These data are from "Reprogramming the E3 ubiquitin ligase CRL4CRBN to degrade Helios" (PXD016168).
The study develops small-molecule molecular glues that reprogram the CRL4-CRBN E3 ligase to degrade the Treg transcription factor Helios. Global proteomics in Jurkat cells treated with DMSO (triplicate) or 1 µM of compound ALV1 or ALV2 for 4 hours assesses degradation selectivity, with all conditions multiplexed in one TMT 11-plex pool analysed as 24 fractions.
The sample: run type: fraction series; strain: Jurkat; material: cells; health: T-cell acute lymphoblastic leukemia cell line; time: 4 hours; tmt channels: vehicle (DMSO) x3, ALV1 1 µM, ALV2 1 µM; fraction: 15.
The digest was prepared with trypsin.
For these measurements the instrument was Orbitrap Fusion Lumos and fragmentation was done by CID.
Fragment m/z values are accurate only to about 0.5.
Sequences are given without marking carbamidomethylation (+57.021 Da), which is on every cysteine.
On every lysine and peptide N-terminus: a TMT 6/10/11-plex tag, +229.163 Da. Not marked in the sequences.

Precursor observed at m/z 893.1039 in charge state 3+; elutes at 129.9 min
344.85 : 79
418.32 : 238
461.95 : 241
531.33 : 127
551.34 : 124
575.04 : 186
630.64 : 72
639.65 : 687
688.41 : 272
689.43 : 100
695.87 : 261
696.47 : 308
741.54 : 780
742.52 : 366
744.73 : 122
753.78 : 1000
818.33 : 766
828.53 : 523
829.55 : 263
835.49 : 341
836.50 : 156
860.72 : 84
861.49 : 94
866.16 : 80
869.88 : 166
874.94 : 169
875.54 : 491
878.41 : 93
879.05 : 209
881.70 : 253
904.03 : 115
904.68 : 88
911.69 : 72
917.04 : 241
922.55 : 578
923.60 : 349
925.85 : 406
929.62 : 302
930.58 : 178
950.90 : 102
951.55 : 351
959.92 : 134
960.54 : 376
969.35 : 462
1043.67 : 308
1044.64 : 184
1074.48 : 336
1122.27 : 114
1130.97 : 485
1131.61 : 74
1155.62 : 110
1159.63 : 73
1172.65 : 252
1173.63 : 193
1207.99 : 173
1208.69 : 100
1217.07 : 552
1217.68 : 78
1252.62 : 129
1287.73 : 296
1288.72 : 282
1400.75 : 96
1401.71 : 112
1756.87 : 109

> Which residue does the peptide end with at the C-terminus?
R (arginine).

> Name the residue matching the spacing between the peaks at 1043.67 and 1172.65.
The peaks are 128.98 apart, matching glutamate (E) with residue mass 129.04.

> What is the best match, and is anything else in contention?
ASYHFSPEELDENTSPLLGDAR (confidence 99%)

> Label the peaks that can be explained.
b4²⁺ at 344.85 | y4 at 418.32 | b6²⁺ at 461.95 | y5 at 531.33 | b3 at 551.34 | b8²⁺ at 575.04 | b9²⁺ at 639.65 | b4 at 688.41 | b4 13C at 689.43 | b10²⁺ at 695.87 | y7 at 741.54 | y7 13C at 742.52 | b11-H2O²⁺ at 744.73 | b11²⁺ at 753.78 | b12²⁺ at 818.33 | y8 at 828.53 | y8 13C at 829.55 | b5 at 835.49 | b5 13C at 836.50 | b13-H2O²⁺ at 866.16 | b13²⁺ at 874.94 | y16²⁺ at 878.41 | y9-H2O at 911.69 | b6 at 922.55 | b6 13C at 923.60 | b14²⁺ at 925.85 | y9 at 929.62 | y9 13C at 930.58 | b15²⁺ at 969.35 | y10 at 1043.67 | y10 13C at 1044.64 | b17²⁺ at 1074.48 | b18²⁺ at 1130.97 | b8-NH3 at 1131.61 | y11-NH3 at 1155.62 | y11 at 1172.65 | y11 13C at 1173.63 | b20²⁺ at 1217.07 | y12 at 1287.73 | y12 13C at 1288.72 | y13 at 1400.75